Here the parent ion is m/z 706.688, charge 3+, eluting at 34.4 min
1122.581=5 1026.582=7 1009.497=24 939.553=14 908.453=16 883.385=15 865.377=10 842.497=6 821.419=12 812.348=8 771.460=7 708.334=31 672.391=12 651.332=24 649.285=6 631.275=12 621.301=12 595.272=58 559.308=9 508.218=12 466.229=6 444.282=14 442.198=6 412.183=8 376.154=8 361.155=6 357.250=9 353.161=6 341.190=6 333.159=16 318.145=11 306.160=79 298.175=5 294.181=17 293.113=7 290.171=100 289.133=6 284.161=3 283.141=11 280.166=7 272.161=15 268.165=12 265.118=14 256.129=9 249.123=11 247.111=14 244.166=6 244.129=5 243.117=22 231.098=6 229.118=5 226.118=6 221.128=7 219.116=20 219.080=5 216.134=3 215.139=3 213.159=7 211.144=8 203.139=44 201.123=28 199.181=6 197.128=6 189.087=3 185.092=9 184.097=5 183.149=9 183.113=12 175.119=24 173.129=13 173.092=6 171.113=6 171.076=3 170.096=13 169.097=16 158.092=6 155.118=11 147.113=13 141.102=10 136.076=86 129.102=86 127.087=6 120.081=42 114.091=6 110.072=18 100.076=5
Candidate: M(ox)VETTAYALLTSLSLSDMR (0.99)
Cleavages seen: 14 of 18; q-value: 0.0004; Protein match: Complement C5 (C5, A0A9L0RMF3); Protein's organism: Equus caballus; Observed mass: 2117.042 Da
Annotated peaks: 175.12 -> y1 | 306.16 -> y2 | 508.22 -> y4 | 621.30 -> y5 | 708.33 -> y6 | 821.42 -> y7 | 908.45 -> y8 | 1009.50 -> y9 | 1122.58 -> y10 | 247.11 -> b2 | 376.15 -> b3 | 649.29 -> b6 | 812.35 -> b7 | 883.39 -> b8 | 158.09 -> y1-NH3 | 289.13 -> y2-NH3 | 183.11 -> b2-CH4SO | 631.28 -> b6-H2O | 865.38 -> b8-H2O | 219.12 -> a2 | 136.08 -> imm Y

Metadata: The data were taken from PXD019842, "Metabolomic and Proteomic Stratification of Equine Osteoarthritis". Sample: Equus caballus. Experimental condition: material: synovial fluid; extract: ProteoMiner depleted. Proteolysis was carried out with trypsin. Note that the instrument was Q Exactive.